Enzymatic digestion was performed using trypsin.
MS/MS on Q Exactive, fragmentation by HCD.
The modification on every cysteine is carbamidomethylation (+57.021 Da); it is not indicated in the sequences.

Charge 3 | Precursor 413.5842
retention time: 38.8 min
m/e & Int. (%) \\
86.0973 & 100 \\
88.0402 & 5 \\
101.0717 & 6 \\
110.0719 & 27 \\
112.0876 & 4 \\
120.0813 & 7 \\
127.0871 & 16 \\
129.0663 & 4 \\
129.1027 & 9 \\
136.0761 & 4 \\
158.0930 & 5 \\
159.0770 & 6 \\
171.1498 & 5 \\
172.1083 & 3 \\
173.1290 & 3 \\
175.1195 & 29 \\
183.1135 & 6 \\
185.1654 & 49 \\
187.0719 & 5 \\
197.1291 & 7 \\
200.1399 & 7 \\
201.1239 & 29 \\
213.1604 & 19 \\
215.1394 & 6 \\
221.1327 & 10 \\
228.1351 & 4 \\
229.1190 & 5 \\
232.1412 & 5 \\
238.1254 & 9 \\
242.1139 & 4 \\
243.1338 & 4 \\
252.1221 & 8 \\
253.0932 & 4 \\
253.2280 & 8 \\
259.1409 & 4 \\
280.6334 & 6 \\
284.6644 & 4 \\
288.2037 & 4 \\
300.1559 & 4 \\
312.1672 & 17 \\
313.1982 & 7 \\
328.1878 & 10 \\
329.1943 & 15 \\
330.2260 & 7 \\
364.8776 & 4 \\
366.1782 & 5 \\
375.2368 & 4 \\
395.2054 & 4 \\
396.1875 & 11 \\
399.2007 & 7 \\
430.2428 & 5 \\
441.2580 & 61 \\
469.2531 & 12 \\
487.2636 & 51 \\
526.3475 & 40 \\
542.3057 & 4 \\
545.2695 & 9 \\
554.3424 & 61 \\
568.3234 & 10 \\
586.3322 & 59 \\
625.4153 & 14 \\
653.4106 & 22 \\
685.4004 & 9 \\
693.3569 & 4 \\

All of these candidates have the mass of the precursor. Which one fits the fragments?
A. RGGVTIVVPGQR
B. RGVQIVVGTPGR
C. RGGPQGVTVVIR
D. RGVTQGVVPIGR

Answer B: RGVQIVVGTPGR.

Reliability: near certain, 99%
Matched peaks:
y1+ 175.12
y2+ 232.14
y3+ 329.19
y4+ 430.24
y5+ 487.26
y6+ 586.33
y7+ 685.40
b3+ 313.20
b4+ 441.26
b4++ 221.13
b5+ 554.34
b6+ 653.41
y1-NH3+ 158.09
y3-NH3+ 312.17
y5-H2O+ 469.25
y6-H2O+ 568.32
y6-H2O++ 284.66
a5+ 526.35
a6+ 625.42
int. GT 159.08
int. IV-CO 185.17
int. VQ-CO 200.14
int. IV 213.16
int. VQ 228.14
Imm-L/I 86.10
Imm-Q 101.07
Imm-R-NH3 112.09